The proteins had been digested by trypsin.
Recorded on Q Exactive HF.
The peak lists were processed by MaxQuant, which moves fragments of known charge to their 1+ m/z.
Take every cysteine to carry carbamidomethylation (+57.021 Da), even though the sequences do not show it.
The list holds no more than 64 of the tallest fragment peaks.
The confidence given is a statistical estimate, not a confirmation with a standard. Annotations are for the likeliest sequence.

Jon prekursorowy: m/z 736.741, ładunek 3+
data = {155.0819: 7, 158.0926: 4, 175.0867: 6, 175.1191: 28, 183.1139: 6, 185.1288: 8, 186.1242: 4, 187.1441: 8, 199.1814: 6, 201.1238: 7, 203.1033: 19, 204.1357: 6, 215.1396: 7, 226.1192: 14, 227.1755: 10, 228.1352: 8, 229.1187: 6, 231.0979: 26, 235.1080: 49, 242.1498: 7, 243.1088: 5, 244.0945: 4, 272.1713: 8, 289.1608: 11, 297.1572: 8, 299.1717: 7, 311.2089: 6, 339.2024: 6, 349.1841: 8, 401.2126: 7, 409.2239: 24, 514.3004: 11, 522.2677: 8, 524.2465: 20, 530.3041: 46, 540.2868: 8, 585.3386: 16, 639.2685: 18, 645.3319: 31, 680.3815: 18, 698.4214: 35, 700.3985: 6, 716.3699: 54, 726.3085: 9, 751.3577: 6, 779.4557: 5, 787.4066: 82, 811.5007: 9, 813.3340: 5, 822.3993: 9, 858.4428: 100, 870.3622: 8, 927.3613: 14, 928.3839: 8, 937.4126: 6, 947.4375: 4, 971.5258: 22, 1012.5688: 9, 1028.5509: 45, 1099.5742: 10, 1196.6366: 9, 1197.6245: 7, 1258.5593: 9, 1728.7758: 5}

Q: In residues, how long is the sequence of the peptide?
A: Its length is 23 residues.

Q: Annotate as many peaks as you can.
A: 175.12 = y1, 289.16 = y2, 530.30 = y4, 645.33 = y5, 716.37 = y6, 787.41 = y7, 858.44 = y8, 971.53 = y9, 1028.55 = y10, 1099.57 = y11, 1196.64 = y12, 401.21 = b4, 514.30 = b5, 585.34 = b6, 698.42 = b7, 811.50 = b8, 1012.57 = b11, 158.09 = y1-17, 155.08 = int. GP, 185.13 = int. IA, 186.12 = int. GK, 199.18 = int. II-28, 226.12 = int. GPA, 227.18 = int. II, 228.14 = int. NI, 242.15 = int. QL, 244.09 = int. DQ, 299.17 = int. NIA, 339.20 = int. PAGL

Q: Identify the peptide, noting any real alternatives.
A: TGKNIAIIGSGPAGLAAADQLNR [confident, 99%]

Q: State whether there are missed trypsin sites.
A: Yes, 1: after K3.